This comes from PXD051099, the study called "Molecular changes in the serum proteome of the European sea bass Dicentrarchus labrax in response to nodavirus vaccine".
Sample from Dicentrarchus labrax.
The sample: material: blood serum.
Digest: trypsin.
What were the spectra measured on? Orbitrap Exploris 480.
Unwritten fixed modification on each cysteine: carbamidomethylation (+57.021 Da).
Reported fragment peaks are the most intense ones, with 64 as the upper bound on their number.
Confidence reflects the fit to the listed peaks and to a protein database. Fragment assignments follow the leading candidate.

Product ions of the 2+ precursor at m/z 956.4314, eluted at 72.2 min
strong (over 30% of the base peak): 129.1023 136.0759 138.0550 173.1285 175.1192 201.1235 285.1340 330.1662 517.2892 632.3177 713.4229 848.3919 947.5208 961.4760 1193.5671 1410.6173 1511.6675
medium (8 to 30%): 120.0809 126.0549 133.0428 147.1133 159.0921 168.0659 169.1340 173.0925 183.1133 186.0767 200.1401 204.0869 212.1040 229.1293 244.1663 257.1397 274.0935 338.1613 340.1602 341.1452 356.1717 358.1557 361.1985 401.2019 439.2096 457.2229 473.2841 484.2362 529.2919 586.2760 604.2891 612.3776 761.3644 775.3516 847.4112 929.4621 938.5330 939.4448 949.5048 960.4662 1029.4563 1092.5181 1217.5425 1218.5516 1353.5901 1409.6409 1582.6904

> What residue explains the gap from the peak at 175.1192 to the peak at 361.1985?
Peak-to-peak difference 186.0793; matches tryptophan (W), residue mass 186.0793.

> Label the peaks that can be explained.
- 175.12: y1
- 361.20: y2
- 517.29: y4
- 632.32: y5
- 761.36: y6
- 848.39: y7
- 961.48: y8
- 1092.52: y9
- 1193.57: y10
- 1353.59: y11
- 1410.62: y12
- 1511.67: y13
- 1582.69: y14
- 201.12: b2
- 330.17: b3
- 401.20: b4
- 183.11: b2-H2O
- 484.24: b5-H2O
- 173.13: a2
- 173.09: internal AT
- 133.04: Imm-C(cam)
- 159.09: Imm-W

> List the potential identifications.
SIEATGCTMLSEN[+0.9840]GVWR 99%

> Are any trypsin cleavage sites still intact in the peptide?
No.